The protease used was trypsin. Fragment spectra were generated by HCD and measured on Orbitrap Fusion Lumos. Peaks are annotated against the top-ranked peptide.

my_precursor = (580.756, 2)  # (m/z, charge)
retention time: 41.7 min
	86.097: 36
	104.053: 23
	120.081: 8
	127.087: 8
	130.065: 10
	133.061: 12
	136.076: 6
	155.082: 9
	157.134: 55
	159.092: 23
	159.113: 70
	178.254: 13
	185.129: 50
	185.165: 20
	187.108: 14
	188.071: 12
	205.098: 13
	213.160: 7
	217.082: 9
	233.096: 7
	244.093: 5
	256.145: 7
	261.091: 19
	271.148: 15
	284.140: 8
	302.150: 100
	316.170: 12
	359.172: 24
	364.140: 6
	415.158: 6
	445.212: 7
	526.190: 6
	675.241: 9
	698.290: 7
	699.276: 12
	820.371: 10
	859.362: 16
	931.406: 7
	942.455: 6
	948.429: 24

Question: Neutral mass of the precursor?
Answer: 1159.497 Da. Working: subtract the proton mass 1.00728 from the m/z, then multiply by 2.

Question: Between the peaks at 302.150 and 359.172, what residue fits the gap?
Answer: The distance between the peaks is 57.022, which fits the residue mass of glycine (G), 57.021.

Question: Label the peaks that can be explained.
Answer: 86.097: imm(L/I); 104.053: imm(M); 127.087: int(GP-CO); 155.082: int(GP); 157.134: a2; 159.092: imm(W); 185.129: b2; 205.098: y1; 233.096: int(ME-CO); 244.093: int(EN); 261.091: int(ME); 284.140: y2-H2O; 302.150: y2; 316.170: b3; 359.172: y3; 445.212: b4; 698.290: y7-H2O; 699.276: y7-NH3; 859.362: b9

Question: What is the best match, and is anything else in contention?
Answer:
  ALMEGGENGPW - 0.99

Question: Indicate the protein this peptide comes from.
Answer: Acyl-CoA dehydrogenase family member 10 (ACAD10, Q6JQN1), residues 78 to 88.

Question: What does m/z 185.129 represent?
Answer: m/z 185.129 is assigned as b2, that is, the first 2 residues (AL), charge 1+.

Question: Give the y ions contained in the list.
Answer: y1, y2 and y3.

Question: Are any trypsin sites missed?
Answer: It has none.